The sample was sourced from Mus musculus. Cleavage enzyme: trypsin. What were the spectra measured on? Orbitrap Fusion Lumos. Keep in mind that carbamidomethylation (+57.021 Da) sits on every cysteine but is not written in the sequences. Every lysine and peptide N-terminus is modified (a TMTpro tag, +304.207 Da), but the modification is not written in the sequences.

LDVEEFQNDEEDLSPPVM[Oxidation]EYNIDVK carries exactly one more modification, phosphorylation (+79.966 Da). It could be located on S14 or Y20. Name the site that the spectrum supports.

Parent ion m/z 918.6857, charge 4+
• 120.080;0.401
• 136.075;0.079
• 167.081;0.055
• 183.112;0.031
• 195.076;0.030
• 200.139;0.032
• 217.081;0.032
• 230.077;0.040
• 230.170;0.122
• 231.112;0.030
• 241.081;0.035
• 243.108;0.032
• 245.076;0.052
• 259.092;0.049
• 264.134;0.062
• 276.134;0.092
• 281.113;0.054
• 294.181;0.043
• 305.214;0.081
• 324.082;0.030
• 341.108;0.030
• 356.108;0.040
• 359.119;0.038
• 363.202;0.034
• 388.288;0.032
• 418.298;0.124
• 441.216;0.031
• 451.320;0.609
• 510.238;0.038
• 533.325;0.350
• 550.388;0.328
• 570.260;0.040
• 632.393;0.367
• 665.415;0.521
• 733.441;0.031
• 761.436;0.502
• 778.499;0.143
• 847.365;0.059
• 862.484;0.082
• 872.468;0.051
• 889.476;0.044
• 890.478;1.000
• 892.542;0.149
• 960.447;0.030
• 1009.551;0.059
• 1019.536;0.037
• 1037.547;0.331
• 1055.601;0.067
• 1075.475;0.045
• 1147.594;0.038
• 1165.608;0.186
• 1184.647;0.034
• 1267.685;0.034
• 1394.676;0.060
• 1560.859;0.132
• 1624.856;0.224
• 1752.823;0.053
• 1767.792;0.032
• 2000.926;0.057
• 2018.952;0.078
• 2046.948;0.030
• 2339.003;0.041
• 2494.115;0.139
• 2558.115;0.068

It is on S14, making the peptide LDVEEFQNDEEDLS[Phospho]PPVM[Oxidation]EYNIDVK. For y6 at 1055.601, y7 at 1184.647 and y11 at 1624.856, S14 gives a match and placement on Y20 gives none.

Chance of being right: 99%
Marked peaks: {"imm F": 120.08, "imm Y": 136.08, "internal DE-CO": 217.08, "internal ND": 230.08, "internal EE-H2O": 241.08, "internal QN": 243.11, "internal DE": 245.08, "internal EE": 259.09, "internal FQ": 276.13, "internal PPV": 294.18, "whole tag": 305.21, "internal NDE-H2O": 341.11, "internal NDE": 359.12, "b1": 418.30, "internal PPVM[Oxidation]": 441.22, "y1": 451.32, "b2": 533.33, "y2": 550.39, "internal PPVM[Oxidation]E": 570.26, "b3": 632.39, "y3": 665.42, "a4": 733.44, "b4": 761.44, "y4": 778.50, "a5": 862.48, "b5-H2O": 872.47, "b5": 890.48, "y5": 892.54, "a6": 1009.55, "b6-H2O": 1019.54, "b6": 1037.55, "y6": 1055.60, "b7-H2O": 1147.59, "b7": 1165.61, "y7": 1184.65, "y8-CH4SO": 1267.69, "b9": 1394.68, "y11-CH4SO": 1560.86, "y11": 1624.86, "b12": 1767.79, "b15-H3PO4": 2046.95}